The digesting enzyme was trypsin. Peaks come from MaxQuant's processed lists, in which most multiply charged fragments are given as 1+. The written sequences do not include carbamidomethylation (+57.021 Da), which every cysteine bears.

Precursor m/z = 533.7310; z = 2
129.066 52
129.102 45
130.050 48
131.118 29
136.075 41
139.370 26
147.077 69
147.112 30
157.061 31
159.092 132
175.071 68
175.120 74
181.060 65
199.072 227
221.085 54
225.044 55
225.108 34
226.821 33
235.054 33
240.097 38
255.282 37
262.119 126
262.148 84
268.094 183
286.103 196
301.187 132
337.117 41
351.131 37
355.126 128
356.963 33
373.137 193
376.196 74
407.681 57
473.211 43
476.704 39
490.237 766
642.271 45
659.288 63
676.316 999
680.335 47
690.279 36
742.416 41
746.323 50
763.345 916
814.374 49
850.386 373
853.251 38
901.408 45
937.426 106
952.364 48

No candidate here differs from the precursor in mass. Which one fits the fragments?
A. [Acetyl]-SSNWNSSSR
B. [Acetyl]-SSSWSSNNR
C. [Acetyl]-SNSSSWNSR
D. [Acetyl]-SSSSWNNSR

Best fit: D
Series b and y, matched ions: 5 for A, 6 for B, 5 for C and 9 for D.

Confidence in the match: firm
Peak assignments: 175.120 y1+ | 262.148 y2+ | 376.196 y3+ | 490.237 y4+ | 676.316 y5+ | 763.345 y6+ | 850.386 y7+ | 937.426 y8+ | 130.050 b1+ | 473.211 y4-NH3+ | 659.288 y5-NH3+ | 746.323 y6-NH3+ | 199.072 b2-H2O+ | 286.103 b3-H2O+ | 373.137 b4-H2O+ | 147.077 int. SS-CO | 157.061 int. SS-H2O | 175.071 int. SS | 159.092 imm(W)